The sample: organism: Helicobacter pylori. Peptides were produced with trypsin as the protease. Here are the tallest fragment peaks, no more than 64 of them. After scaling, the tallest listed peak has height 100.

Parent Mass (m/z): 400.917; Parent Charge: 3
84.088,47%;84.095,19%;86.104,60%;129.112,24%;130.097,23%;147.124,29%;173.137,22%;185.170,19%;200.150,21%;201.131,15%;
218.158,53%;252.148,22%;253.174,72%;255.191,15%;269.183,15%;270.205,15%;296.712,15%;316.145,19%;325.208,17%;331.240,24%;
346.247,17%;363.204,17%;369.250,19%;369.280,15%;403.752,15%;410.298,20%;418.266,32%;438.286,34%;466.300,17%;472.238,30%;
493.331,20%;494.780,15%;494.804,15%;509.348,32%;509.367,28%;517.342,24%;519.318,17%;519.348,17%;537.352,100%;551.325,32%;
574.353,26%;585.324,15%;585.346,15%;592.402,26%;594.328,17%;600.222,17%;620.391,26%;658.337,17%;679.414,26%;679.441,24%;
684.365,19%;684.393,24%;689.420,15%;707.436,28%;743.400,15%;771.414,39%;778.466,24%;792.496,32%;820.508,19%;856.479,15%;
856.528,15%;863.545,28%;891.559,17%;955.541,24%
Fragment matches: b5 (537.352), y4 (418.266), y10^2 (551.325), b6-CH4SO (620.391), y5 (517.342), b6 (684.393), y3 (331.240), b5-H2O (519.348), b5^2 (269.183), y9^2 (494.780)
Best hit: VLRPAM[Oxidation]VSIAK
Match probability: 0.95
Modified residues: oxidation on M6
Formula: C53H97N15O14S
Monoisotopic mass: 1199.7060 Da
Matched intensity: 20%
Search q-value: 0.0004
Measured neutral mass: 1199.729 Da
Residues the ladder does not order: R3-A5, I9-K11